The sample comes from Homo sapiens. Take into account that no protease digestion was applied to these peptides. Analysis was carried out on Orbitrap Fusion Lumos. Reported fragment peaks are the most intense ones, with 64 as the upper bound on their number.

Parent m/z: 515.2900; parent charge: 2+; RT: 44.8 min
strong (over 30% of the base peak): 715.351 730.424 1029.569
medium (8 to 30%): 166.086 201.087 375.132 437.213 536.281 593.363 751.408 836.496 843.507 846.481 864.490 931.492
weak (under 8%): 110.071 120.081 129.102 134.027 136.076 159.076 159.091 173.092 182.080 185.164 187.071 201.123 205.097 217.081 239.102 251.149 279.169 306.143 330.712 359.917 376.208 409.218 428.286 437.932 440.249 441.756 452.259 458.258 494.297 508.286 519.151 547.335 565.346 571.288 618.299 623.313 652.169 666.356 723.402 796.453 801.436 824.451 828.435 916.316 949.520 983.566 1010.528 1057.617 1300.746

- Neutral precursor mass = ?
  By the relation M = (m/z − 1.00728) × 2, M is 1028.565 Da.

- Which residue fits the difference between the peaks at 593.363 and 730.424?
  Gap of 137.061 observed, consistent with residue mass 137.059 for histidine (H).

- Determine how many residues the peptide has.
  It contains 9 residues.

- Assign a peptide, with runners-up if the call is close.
  GELHVSKLF
Assignment confidence: very strong, 99%
Could also be: none close

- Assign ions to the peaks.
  [(110.071, "immonium H"), (120.081, "immonium F"), (159.076, "a2"), (166.086, "y1"), (187.071, "b2"), (279.169, "y2"), (376.208, "b7^2+"), (409.218, "a4"), (428.286, "int(VSKL)"), (437.213, "b4"), (452.259, "int(HVSK)"), (494.297, "y4"), (508.286, "a5"), (536.281, "b5"), (593.363, "y5"), (623.313, "b6"), (730.424, "y6"), (751.408, "b7"), (836.496, "a8"), (843.507, "y7"), (846.481, "b8-H2O"), (864.490, "b8"), (1029.569, "parent")]

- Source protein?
  STE20-related kinase adapter protein alpha (STRADA, Q7RTN6), residues 117 to 125.

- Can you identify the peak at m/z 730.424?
  m/z 730.424 represents y6, namely the last 6 residues (HVSKLF), charge 1+.

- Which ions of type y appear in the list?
  y1, y2, y4, y5, y6 and y7.

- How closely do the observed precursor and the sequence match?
  Taking 515.2900 as the calculated m/z, the error equals 0.0 ppm.